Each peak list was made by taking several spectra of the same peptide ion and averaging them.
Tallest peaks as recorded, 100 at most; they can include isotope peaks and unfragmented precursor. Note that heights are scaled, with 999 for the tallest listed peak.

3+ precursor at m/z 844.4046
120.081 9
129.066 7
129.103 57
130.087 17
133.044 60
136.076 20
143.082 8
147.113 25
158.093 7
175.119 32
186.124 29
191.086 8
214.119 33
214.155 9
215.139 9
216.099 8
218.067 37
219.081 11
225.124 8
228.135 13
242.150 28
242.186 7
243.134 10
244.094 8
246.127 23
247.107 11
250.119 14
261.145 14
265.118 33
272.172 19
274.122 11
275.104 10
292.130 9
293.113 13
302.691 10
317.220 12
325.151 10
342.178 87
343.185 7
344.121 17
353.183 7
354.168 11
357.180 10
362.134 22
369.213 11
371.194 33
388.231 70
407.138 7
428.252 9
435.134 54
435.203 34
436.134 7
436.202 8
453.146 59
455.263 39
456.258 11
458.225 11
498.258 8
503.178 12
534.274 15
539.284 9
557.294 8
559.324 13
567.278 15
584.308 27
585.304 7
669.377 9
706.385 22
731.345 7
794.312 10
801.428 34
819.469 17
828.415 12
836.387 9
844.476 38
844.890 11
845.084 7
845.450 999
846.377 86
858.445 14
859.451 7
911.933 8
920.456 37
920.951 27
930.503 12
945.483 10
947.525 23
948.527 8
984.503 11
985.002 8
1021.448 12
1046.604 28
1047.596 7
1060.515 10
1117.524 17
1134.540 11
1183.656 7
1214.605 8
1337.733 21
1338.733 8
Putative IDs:
1. E[Glu->pyro-Glu]YC[Carbamidomethyl]IKPM[Oxidation]NC[Carbamidomethyl]PGHVQIFNQGLK: 0.99
PTMs: cyclisation to pyroglutamate on E1, carbamidomethylation on C3, oxidation on M7 and carbamidomethylation on C9
Calculated monoisotopic mass: 2530.1919 Da
Order not shown by the fragments: E1-Y2, I4-C9, P10-G11, N17-Q18, G19-L20
Peak assignments:
- imm F, 120.081
- y1-H2O, 129.103
- y1-NH3, 130.087
- imm C(cam), 133.044
- imm Y, 136.076
- y1, 147.113
- y2-H2O, 242.186
- a2, 247.107
- b2, 275.104
- y3, 317.220
- a3, 407.138
- y4-NH3, 428.252
- b3, 435.134
- b3 isotope, 436.134
- y5, 559.324
- y12++, 669.377
- y6, 706.385
- y7, 819.469
- y8-NH3, 930.503
- y8, 947.525
- y8 isotope, 948.527
- y9, 1046.604
- y9 isotope, 1047.596
- y10, 1183.656
- y12, 1337.733
- y12 isotope, 1338.733

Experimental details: Organism(s): Escherichia coli. Fragmentation type: HCD.